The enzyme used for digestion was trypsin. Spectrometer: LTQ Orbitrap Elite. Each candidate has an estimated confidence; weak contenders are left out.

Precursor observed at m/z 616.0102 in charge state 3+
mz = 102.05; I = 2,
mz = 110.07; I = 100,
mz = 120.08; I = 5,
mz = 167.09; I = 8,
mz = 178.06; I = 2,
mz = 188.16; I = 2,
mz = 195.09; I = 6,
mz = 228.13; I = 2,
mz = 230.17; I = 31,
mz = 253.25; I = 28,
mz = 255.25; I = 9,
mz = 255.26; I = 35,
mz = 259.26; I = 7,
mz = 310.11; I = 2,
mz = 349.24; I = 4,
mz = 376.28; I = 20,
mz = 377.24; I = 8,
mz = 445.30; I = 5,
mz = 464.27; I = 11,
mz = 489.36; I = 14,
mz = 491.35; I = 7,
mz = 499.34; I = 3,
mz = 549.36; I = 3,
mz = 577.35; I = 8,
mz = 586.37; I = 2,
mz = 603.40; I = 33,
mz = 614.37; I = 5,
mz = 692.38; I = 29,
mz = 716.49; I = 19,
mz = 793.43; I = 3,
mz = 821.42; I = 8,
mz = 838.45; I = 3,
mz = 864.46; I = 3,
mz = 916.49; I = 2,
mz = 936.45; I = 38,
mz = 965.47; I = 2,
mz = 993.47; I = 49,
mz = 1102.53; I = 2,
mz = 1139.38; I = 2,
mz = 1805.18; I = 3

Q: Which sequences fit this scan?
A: (tmt)-FSLDEDGHINLK(tmt) (confidence 99%)

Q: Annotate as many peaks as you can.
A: 102.05 = imm E | 110.07 = imm H | 120.08 = imm F | 167.09 = int. GH-CO | 195.09 = int. GH | 228.13 = int. IN | 230.17 = cleaved tag | 310.11 = int. DGH | 349.24 = a1 | 376.28 = y1 | 377.24 = b1 | 464.27 = b2 | 489.36 = y2 | 549.36 = a3 | 577.35 = b3 | 586.37 = y3-NH3 | 603.40 = y3 | 692.38 = b4 | 716.49 = y4 | 793.43 = a5 | 821.42 = b5 | 936.45 = b6 | 965.47 = a7 | 993.47 = b7

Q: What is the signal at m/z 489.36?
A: For m/z 489.36, the assignment is y2: the last 2 residues (LK), charge 1+.

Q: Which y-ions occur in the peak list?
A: y1, y2, y3 and y4.

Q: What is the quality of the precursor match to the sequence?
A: A theoretical m/z of 616.0085 puts the error at +2.7 ppm.